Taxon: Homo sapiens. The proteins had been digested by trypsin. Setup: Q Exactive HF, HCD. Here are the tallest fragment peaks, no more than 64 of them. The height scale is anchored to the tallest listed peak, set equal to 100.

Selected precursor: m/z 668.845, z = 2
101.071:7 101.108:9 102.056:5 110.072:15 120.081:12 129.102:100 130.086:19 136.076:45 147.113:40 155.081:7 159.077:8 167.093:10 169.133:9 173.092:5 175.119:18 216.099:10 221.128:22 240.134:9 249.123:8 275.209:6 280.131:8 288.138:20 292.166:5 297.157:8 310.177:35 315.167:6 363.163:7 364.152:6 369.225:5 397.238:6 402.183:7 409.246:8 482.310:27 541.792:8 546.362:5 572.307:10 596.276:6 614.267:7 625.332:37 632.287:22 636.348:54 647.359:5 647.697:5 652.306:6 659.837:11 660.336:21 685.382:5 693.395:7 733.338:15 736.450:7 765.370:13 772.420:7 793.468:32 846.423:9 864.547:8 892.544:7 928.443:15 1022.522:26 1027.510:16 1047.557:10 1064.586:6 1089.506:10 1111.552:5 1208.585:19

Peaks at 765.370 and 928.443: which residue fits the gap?
Between the peaks lies a gap of 163.073, matching tyrosine (Y), for which the residue mass is 163.063.

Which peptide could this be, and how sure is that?
KE(cam)SYSIYVYK (highly likely, 90%)

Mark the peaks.
* 147.11 = y1
* 310.18 = y2
* 409.25 = y3
* 572.31 = y4
* 772.42 = y6
* 1022.52 = y8
* 1208.59 = y9
* 315.17 = b2
* 765.37 = b6
* 928.44 = b7
* 1027.51 = b8
* 129.10 = y1-H2O
* 130.09 = y1-NH3
* 292.17 = y2-H2O
* 596.28 = y9-NH3 2+
* 297.16 = b2-H2O
* 101.11 = a1
* 659.84 = p-H2O 2+
* 660.34 = p-NH3 2+
* 136.08 = Y immonium

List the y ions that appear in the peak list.
y1, y2, y3, y4, y6, y8 and y9.

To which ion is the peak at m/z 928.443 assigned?
That's b7 at m/z 928.443, in other words the first 7 residues (KESYSIY), charge 1+.